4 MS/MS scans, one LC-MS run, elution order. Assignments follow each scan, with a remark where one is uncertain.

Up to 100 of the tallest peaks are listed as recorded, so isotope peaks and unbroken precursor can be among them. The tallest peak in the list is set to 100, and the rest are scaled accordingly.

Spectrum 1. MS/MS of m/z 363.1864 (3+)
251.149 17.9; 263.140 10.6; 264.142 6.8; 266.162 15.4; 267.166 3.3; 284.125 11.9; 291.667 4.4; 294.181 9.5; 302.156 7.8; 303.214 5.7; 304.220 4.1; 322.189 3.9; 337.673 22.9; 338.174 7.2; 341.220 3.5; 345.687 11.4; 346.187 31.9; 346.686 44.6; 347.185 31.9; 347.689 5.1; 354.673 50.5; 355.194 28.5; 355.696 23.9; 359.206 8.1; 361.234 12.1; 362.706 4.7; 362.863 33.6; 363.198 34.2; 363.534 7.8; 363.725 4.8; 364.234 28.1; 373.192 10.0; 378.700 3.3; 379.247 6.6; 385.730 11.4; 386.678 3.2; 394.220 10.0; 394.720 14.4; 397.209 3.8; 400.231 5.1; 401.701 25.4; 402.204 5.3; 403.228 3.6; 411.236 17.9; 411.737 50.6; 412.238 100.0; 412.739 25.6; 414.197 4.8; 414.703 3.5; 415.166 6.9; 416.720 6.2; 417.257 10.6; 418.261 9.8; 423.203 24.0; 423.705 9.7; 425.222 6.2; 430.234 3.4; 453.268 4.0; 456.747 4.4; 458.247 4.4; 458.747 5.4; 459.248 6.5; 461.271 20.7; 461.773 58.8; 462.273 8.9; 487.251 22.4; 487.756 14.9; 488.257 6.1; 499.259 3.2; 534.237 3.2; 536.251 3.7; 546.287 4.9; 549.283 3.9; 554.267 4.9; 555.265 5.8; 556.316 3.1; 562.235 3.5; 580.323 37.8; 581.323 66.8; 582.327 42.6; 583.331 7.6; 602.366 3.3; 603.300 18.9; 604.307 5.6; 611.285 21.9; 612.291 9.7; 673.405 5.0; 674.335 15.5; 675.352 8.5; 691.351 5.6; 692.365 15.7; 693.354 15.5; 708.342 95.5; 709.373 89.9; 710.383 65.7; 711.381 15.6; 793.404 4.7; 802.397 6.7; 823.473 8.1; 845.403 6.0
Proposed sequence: no confident match
Seems to contain ions of: IKHPGEMFK (3+, m/z 362.86): y2 294.18, b3 379.25, y3 425.22, y4 554.27, y5 611.29, y6 708.34, b7 793.40, y7 845.40

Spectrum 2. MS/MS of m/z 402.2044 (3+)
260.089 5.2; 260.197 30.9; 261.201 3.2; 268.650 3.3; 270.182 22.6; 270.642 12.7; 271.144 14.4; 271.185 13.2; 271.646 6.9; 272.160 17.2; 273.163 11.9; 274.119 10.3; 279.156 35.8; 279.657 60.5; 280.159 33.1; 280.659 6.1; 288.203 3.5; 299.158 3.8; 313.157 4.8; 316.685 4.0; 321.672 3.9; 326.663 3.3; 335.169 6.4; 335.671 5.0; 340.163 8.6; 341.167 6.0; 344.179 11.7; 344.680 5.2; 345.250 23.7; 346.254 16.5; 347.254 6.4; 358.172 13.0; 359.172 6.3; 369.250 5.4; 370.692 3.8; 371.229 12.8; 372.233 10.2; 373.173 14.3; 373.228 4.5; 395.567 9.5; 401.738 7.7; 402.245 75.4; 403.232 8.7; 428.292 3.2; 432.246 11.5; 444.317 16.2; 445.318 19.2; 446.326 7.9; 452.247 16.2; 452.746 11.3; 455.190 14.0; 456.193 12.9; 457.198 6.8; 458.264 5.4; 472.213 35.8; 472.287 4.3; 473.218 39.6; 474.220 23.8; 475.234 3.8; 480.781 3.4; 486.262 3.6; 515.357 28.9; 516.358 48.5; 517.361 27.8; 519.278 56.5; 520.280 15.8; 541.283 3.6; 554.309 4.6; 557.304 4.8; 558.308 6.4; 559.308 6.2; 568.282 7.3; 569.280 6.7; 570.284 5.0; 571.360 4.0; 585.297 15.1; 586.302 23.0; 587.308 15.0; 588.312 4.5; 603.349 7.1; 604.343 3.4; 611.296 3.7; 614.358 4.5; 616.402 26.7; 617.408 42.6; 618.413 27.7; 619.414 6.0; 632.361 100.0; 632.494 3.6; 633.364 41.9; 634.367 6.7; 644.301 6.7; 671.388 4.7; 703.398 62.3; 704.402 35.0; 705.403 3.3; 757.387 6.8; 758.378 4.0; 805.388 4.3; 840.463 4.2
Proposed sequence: no reliable match
Seems to contain ions of: GGKDNITAVVVK (3+, m/z 400.90): y3 345.25, b4 358.17, y4 444.32, b5 472.21, y5 515.36, b6 585.30, y6 616.40, b8 757.39

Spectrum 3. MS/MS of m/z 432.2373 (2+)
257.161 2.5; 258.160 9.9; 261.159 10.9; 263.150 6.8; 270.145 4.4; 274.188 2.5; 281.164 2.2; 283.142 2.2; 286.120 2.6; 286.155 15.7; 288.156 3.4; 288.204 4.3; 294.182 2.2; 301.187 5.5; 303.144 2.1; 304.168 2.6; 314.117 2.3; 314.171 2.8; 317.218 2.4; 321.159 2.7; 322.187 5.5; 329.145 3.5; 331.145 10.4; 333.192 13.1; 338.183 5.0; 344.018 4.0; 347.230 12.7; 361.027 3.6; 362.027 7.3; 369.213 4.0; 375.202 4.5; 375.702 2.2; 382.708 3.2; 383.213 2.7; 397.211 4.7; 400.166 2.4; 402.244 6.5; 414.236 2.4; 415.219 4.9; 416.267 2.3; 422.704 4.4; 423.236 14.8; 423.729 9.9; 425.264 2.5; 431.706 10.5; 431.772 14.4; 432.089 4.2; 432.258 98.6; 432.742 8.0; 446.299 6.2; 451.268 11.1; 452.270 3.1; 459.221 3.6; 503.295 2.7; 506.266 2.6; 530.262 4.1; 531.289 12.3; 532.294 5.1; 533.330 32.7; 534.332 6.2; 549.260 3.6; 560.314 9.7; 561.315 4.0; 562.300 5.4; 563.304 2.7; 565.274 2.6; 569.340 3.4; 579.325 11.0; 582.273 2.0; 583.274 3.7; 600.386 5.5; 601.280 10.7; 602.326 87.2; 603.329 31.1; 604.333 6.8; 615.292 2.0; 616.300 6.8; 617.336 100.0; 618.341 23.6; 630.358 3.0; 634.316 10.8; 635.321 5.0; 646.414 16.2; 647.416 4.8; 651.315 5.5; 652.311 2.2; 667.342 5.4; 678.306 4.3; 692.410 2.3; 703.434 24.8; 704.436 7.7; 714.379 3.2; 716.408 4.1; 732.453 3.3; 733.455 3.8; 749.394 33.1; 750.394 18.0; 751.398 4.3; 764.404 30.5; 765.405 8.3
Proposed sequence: C[Carbamidomethyl]GLSVTVK, 0.85
Annotated peaks:
mz,ion
331.15,b3
347.23,y3
400.17,b4-H2O
423.24,prec-H2O++
423.73,prec-NH3++
446.30,y4
533.33,y5
534.33,y5 iso1
646.41,y6
647.42,y6 iso1
703.43,y7
704.44,y7 iso1

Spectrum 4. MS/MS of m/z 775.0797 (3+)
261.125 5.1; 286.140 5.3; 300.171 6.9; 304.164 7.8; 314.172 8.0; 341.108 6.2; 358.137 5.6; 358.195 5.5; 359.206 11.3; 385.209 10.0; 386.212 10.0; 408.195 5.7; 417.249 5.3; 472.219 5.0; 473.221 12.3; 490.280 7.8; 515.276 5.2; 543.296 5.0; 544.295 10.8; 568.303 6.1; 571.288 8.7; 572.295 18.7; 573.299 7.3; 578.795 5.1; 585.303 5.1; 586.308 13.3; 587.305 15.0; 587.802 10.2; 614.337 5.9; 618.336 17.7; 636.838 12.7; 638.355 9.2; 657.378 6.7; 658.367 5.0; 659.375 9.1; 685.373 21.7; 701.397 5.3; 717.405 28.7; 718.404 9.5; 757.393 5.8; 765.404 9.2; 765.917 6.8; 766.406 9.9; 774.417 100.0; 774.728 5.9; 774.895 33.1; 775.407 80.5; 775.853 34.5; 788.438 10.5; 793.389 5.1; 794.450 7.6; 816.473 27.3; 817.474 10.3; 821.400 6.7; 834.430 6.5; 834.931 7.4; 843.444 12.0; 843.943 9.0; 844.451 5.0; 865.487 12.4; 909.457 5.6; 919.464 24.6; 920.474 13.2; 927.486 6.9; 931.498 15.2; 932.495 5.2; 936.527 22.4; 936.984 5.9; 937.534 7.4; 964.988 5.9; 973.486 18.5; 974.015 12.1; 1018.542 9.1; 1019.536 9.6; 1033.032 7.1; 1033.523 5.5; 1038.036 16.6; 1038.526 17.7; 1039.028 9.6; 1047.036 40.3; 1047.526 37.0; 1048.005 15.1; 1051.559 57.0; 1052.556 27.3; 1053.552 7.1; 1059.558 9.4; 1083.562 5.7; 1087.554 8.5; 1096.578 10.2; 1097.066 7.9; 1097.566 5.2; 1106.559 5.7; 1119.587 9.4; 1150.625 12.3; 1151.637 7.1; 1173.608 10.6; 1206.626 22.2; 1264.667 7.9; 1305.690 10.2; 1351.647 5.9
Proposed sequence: unassigned

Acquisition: The sample was taken from Myxococcus xanthus DK 1622. Sample conditions: strain: DK1622 background; material: cells. Digestion protease: trypsin. Which instrument and fragmentation? Orbitrap Exploris 480 and HCD.